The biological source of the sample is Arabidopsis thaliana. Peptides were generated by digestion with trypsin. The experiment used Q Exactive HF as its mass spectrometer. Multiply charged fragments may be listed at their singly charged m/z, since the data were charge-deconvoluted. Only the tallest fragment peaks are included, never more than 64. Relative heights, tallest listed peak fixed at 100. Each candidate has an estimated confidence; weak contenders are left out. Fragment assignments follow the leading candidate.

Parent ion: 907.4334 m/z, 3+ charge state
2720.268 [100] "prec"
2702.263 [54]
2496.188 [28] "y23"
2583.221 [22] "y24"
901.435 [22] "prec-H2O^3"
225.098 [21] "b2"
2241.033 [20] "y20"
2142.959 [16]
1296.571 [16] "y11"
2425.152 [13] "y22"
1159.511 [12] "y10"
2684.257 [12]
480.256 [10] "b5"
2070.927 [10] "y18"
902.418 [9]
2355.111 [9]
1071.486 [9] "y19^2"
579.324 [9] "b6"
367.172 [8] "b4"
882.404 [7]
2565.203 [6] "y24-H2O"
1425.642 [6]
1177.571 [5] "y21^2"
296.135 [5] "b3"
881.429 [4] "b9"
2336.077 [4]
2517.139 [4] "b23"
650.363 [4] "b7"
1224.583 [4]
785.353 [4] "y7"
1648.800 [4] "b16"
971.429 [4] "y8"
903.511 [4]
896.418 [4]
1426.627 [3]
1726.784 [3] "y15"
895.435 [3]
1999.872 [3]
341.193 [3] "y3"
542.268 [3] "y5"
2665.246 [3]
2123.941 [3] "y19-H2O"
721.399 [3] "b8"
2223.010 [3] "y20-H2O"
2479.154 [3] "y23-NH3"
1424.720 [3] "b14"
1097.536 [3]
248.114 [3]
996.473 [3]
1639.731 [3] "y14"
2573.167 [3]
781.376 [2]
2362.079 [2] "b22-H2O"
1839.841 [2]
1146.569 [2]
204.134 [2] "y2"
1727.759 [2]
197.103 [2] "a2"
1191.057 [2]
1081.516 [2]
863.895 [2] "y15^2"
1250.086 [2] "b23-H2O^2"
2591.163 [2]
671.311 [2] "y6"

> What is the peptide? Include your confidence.
HSAALVAAC[Carbamidomethyl]ISTIEHSTWNESNHGK (near certain)